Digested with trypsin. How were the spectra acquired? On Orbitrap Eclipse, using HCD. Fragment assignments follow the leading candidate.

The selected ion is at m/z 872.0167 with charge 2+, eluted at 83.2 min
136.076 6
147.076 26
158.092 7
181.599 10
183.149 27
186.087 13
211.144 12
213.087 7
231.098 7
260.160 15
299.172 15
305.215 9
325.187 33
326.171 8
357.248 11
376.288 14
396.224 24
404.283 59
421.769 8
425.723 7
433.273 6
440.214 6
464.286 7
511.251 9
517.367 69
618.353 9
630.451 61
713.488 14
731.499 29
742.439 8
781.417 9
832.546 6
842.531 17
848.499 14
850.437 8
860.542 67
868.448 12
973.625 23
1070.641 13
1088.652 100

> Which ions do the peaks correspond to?
147.076 = y1, 158.092 = int. NA-CO, 183.149 = int. PI-CO, 186.087 = int. NA, 211.144 = int. PI, 213.087 = int. DP, 231.098 = int. TE, 260.160 = y2, 299.172 = int. INA, 305.215 = tag ion, 325.187 = int. PIN, 326.171 = int. IDP, 376.288 = a1, 396.224 = int. PINA, 404.283 = b1, 440.214 = int. DPIN, 517.367 = b2, 630.451 = b3, 713.488 = b4-H2O, 731.499 = b4, 832.546 = a5, 842.531 = b5-H2O, 860.542 = b5, 973.625 = b6, 1070.641 = b7-H2O, 1088.652 = b7

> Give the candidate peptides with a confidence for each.
#1 [TMTpro]-VIITEIDPINALQ	very high, 99%